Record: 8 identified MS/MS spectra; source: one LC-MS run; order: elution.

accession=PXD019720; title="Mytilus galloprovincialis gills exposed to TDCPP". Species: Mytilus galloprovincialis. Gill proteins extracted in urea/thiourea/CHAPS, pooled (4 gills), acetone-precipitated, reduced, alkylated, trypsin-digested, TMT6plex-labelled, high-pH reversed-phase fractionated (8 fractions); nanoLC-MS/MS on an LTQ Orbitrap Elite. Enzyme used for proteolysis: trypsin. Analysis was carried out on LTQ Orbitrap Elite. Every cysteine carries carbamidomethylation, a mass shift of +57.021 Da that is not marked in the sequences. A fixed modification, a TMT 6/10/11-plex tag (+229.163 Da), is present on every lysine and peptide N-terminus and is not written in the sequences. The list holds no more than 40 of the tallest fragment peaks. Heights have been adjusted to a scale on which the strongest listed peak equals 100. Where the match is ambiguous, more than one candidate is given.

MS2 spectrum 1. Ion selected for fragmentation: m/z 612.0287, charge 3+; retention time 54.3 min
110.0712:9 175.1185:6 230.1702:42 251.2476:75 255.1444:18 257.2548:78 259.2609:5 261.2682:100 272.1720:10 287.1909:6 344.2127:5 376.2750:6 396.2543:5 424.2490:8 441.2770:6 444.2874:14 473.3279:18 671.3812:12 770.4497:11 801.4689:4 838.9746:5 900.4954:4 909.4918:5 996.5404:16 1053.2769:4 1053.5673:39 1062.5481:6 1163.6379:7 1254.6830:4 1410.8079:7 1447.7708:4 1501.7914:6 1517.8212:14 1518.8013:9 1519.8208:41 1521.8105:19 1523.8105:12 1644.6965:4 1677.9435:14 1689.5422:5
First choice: GHKGPEVTALNPR
Confidence: firm, 99%
Next best: -
Neutral mass: 1833.064 Da
Assignments:
110.0712 9 imm(H)
175.1185 6 y1
230.1702 42 intact tag
251.2476 75 none
255.1444 18 y2-17
257.2548 78 none
259.2609 5 none
261.2682 100 none
272.1720 10 y2
287.1909 6 b1
344.2127 5 none
376.2750 6 none
396.2543 5 a2
424.2490 8 b2
441.2770 6 none
444.2874 14 none
473.3279 18 none
671.3812 12 y6
770.4497 11 y7
801.4689 4 none
838.9746 5 none
900.4954 4 none
909.4918 5 none
996.5404 16 y9
1053.2769 4 none
1053.5673 39 y10
1062.5481 6 none
1163.6379 7 none
1254.6830 4 none
1410.8079 7 none
1447.7708 4 none
1501.7914 6 none
1517.8212 14 none
1518.8013 9 none
1519.8208 41 none
1521.8105 19 none
1523.8105 12 none
1644.6965 4 none
1677.9435 14 none
1689.5422 5 none

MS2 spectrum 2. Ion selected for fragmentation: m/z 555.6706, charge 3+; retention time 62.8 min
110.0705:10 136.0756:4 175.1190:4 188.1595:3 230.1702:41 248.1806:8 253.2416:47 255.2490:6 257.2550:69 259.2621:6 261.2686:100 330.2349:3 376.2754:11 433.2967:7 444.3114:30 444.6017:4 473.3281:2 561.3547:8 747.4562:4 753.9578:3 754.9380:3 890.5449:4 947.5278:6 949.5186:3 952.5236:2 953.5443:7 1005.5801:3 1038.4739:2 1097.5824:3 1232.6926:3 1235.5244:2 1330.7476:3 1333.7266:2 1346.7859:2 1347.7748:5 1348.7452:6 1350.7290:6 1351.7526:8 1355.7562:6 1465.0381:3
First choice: MKAESVQGK
Confidence: good, 90%
Next best: -
Neutral mass: 1663.990 Da
Assignments:
110.0705 10 none
136.0756 4 none
175.1190 4 none
188.1595 3 none
230.1702 41 intact tag
248.1806 8 none
253.2416 47 none
255.2490 6 none
257.2550 69 none
259.2621 6 none
261.2686 100 none
330.2349 3 none
376.2754 11 y1
433.2967 7 y2
444.3114 30 none
444.6017 4 none
473.3281 2 none
561.3547 8 y3
747.4562 4 y5
753.9578 3 none
754.9380 3 none
890.5449 4 none
947.5278 6 y7
949.5186 3 none
952.5236 2 none
953.5443 7 none
1005.5801 3 b5
1038.4739 2 none
1097.5824 3 none
1232.6926 3 none
1235.5244 2 none
1330.7476 3 none
1333.7266 2 none
1346.7859 2 none
1347.7748 5 none
1348.7452 6 none
1350.7290 6 none
1351.7526 8 none
1355.7562 6 none
1465.0381 3 none

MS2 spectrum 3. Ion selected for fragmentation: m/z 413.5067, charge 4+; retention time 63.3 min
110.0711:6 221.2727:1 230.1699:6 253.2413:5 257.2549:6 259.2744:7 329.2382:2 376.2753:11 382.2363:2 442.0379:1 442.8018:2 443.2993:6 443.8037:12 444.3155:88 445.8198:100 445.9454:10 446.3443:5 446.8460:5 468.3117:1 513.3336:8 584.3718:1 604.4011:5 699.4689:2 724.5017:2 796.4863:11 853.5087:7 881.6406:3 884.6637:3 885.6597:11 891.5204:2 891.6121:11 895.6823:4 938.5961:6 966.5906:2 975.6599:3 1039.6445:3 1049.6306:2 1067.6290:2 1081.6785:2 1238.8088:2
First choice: VSVPTPRTAHK
Confidence: good, 90%
Next best: -
Neutral mass: 1649.998 Da
Assignments:
110.0711 6 imm(H)
221.2727 1 none
230.1699 6 intact tag
253.2413 5 none
257.2549 6 none
259.2744 7 none
329.2382 2 b1
376.2753 11 y1
382.2363 2 none
442.0379 1 none
442.8018 2 none
443.2993 6 none
443.8037 12 none
444.3155 88 none
445.8198 100 none
445.9454 10 none
446.3443 5 none
446.8460 5 none
468.3117 1 none
513.3336 8 y2
584.3718 1 y3
604.4011 5 none
699.4689 2 none
724.5017 2 none
796.4863 11 none
853.5087 7 none
881.6406 3 none
884.6637 3 none
885.6597 11 none
891.5204 2 none
891.6121 11 none
895.6823 4 none
938.5961 6 a7
966.5906 2 b7
975.6599 3 none
1039.6445 3 none
1049.6306 2 b8-18
1067.6290 2 none
1081.6785 2 none
1238.8088 2 none

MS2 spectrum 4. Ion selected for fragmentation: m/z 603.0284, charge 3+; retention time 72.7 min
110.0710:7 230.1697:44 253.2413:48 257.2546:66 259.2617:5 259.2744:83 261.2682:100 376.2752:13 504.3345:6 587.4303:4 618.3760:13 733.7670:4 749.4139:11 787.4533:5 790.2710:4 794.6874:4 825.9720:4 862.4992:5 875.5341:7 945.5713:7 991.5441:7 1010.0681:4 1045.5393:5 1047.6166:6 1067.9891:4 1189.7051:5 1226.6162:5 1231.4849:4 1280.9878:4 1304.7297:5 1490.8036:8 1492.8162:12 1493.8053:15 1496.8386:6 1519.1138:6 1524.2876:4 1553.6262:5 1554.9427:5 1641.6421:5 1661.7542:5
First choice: KTQELMNQK
Confidence: good, 90%
Next best: -
Neutral mass: 1806.063 Da
Assignments:
110.0710 7 none
230.1697 44 intact tag
253.2413 48 none
257.2546 66 none
259.2617 5 none
259.2744 83 none
261.2682 100 none
376.2752 13 y1
504.3345 6 y2
587.4303 4 b1
618.3760 13 y3
733.7670 4 none
749.4139 11 y4
787.4533 5 none
790.2710 4 none
794.6874 4 none
825.9720 4 none
862.4992 5 y5
875.5341 7 none
945.5713 7 b4
991.5441 7 y6
1010.0681 4 none
1045.5393 5 none
1047.6166 6 none
1067.9891 4 none
1189.7051 5 b6
1226.6162 5 none
1231.4849 4 none
1280.9878 4 none
1304.7297 5 none
1490.8036 8 none
1492.8162 12 none
1493.8053 15 none
1496.8386 6 none
1519.1138 6 none
1524.2876 4 none
1553.6262 5 none
1554.9427 5 none
1641.6421 5 none
1661.7542 5 none

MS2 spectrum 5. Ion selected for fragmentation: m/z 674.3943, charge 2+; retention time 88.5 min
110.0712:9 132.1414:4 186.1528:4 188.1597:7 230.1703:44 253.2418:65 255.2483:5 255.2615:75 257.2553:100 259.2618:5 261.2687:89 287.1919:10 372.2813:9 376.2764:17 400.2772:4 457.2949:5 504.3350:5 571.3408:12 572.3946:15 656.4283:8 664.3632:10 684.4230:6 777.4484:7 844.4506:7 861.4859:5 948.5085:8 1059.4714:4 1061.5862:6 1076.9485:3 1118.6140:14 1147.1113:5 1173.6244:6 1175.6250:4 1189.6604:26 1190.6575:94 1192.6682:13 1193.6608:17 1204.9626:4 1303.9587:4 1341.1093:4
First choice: GIGNLCQK
Confidence: good, 90%
Next best: -
Neutral mass: 1346.774 Da
Assignments:
110.0712 9 none
132.1414 4 none
186.1528 4 none
188.1597 7 none
230.1703 44 intact tag
253.2418 65 none
255.2483 5 none
255.2615 75 none
257.2553 100 none
259.2618 5 none
261.2687 89 none
287.1919 10 b1
372.2813 9 a2
376.2764 17 y1
400.2772 4 b2
457.2949 5 b3
504.3350 5 y2
571.3408 12 b4
572.3946 15 none
656.4283 8 a5
664.3632 10 y3
684.4230 6 b5
777.4484 7 y4
844.4506 7 b6
861.4859 5 none
948.5085 8 y6
1059.4714 4 none
1061.5862 6 y7
1076.9485 3 none
1118.6140 14 none
1147.1113 5 none
1173.6244 6 none
1175.6250 4 none
1189.6604 26 none
1190.6575 94 none
1192.6682 13 none
1193.6608 17 none
1204.9626 4 none
1303.9587 4 none
1341.1093 4 none

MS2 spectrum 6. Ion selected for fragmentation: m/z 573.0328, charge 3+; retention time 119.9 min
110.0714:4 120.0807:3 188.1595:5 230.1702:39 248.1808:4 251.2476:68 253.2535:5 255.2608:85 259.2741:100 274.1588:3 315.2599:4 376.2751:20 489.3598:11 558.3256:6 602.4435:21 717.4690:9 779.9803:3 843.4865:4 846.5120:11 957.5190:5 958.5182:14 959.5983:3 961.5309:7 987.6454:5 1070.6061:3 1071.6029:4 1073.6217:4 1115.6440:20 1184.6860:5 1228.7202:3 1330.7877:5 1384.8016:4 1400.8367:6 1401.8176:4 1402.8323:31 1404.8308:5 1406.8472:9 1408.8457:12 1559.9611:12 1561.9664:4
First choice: GKNLEDLIK
Confidence: firm, 99%
Next best: -
Neutral mass: 1716.077 Da
Assignments:
110.0714 4 none
120.0807 3 none
188.1595 5 none
230.1702 39 intact tag
248.1808 4 none
251.2476 68 none
253.2535 5 none
255.2608 85 none
259.2741 100 none
274.1588 3 none
315.2599 4 none
376.2751 20 y1
489.3598 11 y2
558.3256 6 b6^2+
602.4435 21 y3
717.4690 9 y4
779.9803 3 none
843.4865 4 none
846.5120 11 y5
957.5190 5 none
958.5182 14 none
959.5983 3 y6
961.5309 7 none
987.6454 5 none
1070.6061 3 none
1071.6029 4 none
1073.6217 4 none
1115.6440 20 b6
1184.6860 5 none
1228.7202 3 b7
1330.7877 5 none
1384.8016 4 none
1400.8367 6 none
1401.8176 4 none
1402.8323 31 none
1404.8308 5 none
1406.8472 9 none
1408.8457 12 none
1559.9611 12 none
1561.9664 4 none

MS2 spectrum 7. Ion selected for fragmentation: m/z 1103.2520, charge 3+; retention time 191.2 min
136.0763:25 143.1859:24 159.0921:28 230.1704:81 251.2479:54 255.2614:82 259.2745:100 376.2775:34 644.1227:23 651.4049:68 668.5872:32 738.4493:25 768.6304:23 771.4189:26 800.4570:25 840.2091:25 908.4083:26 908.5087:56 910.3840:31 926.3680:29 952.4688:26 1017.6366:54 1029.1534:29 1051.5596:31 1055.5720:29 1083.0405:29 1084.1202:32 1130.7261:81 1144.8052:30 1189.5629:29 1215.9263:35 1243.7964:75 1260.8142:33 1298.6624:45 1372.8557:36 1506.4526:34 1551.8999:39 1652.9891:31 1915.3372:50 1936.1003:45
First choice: KLDTTLLQWSSYDENFEQFQK
Confidence: good, 90%
Next best: -
Neutral mass: 3306.734 Da
Assignments:
136.0763 25 imm(Y)
143.1859 24 none
159.0921 28 imm(W)
230.1704 81 intact tag
251.2479 54 none
255.2614 82 none
259.2745 100 none
376.2775 34 y1
644.1227 23 none
651.4049 68 y3
668.5872 32 none
738.4493 25 none
768.6304 23 none
771.4189 26 none
800.4570 25 none
840.2091 25 none
908.4083 26 none
908.5087 56 y5
910.3840 31 none
926.3680 29 none
952.4688 26 none
1017.6366 54 b5
1029.1534 29 none
1051.5596 31 none
1055.5720 29 y6
1083.0405 29 none
1084.1202 32 none
1130.7261 81 b6
1144.8052 30 none
1189.5629 29 none
1215.9263 35 none
1243.7964 75 b7
1260.8142 33 none
1298.6624 45 y8
1372.8557 36 none
1506.4526 34 none
1551.8999 39 none
1652.9891 31 none
1915.3372 50 none
1936.1003 45 none

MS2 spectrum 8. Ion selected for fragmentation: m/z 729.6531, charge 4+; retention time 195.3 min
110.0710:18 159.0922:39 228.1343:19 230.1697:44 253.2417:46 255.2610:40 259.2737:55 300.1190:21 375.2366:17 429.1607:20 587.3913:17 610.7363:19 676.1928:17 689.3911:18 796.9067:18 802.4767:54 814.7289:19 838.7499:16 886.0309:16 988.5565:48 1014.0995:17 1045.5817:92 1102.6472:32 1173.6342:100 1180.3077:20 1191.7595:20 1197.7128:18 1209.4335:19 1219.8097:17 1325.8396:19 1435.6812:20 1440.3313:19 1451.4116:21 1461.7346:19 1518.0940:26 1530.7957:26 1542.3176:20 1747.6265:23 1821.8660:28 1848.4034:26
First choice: AKDTDLPSDELVQGWTNIVLSR
Confidence: good, 90%
Next best: -
Neutral mass: 2914.583 Da
Assignments:
110.0710 18 none
159.0922 39 imm(W)
228.1343 19 none
230.1697 44 intact tag
253.2417 46 none
255.2610 40 none
259.2737 55 none
300.1190 21 int(PSD)
375.2366 17 y3
429.1607 20 int(PSDE)
587.3913 17 y5
610.7363 19 none
676.1928 17 none
689.3911 18 none
796.9067 18 none
802.4767 54 y7
814.7289 19 none
838.7499 16 none
886.0309 16 none
988.5565 48 y8
1014.0995 17 none
1045.5817 92 y9
1102.6472 32 b6
1173.6342 100 y10
1180.3077 20 none
1191.7595 20 none
1197.7128 18 none
1209.4335 19 none
1219.8097 17 none
1325.8396 19 none
1435.6812 20 none
1440.3313 19 none
1451.4116 21 none
1461.7346 19 none
1518.0940 26 none
1530.7957 26 b10
1542.3176 20 none
1747.6265 23 none
1821.8660 28 none
1848.4034 26 none